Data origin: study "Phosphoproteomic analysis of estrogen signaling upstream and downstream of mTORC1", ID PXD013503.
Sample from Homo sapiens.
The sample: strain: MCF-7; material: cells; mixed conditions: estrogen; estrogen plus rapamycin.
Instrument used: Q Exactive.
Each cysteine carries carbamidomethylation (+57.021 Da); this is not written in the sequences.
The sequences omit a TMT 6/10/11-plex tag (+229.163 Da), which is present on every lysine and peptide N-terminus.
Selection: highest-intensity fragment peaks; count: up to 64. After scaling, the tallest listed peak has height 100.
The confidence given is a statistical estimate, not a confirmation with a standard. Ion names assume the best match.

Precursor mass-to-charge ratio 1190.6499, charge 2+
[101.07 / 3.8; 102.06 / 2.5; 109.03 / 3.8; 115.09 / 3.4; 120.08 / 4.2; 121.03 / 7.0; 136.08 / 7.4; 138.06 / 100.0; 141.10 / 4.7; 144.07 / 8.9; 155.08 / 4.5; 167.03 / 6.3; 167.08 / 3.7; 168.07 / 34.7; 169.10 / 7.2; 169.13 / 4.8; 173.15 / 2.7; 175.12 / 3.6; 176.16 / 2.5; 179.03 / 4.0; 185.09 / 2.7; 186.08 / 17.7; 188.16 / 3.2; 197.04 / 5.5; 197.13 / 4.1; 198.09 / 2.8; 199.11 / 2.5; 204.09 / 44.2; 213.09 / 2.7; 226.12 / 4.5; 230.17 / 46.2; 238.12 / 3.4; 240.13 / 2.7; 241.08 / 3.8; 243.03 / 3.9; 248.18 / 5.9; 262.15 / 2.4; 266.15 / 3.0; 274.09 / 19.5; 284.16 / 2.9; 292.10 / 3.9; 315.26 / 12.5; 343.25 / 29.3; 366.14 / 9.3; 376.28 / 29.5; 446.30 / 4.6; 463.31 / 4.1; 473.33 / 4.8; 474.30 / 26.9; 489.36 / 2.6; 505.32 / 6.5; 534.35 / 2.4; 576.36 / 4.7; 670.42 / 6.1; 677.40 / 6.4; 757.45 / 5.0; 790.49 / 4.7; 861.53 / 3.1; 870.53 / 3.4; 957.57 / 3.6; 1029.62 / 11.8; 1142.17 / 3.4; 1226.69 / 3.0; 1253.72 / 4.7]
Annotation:
| m/z | ion |
|---|---|
| 101.07 | immonium Q |
| 102.06 | immonium E |
| 230.17 | tag ion |
| 240.13 | internal PAA |
| 266.15 | internal PVS-H2O |
| 284.16 | internal PVS |
| 315.26 | a1 |
| 343.25 | b1 |
| 376.28 | y1 |
| 446.30 | a2 |
| 474.30 | b2 |
| 505.32 | y2 |
| 576.36 | y3 |
| 670.42 | b4 |
| 677.40 | y4 |
| 757.45 | b5 |
| 790.49 | y5 |
| 861.53 | y6 |
| 870.53 | b6 |
| 957.57 | b7 |
| 1029.62 | y8 |
| 1226.69 | y10-H3PO4 |
| 1253.72 | b10-H3PO4 |
Putative peptide: LMPVSLSVQS[+79.9663]PAALTAEK
Match confidence: confident, 98%
Other candidates: -
PTMs: phosphorylation on S10; Theoretical neutral mass: 2379.2890 Da; Matched intensity: 38%; Organism: Homo sapiens; Neutral mass: 2379.285 Da; Order not shown by the fragments: P3-V4, V8-S10, P11-A12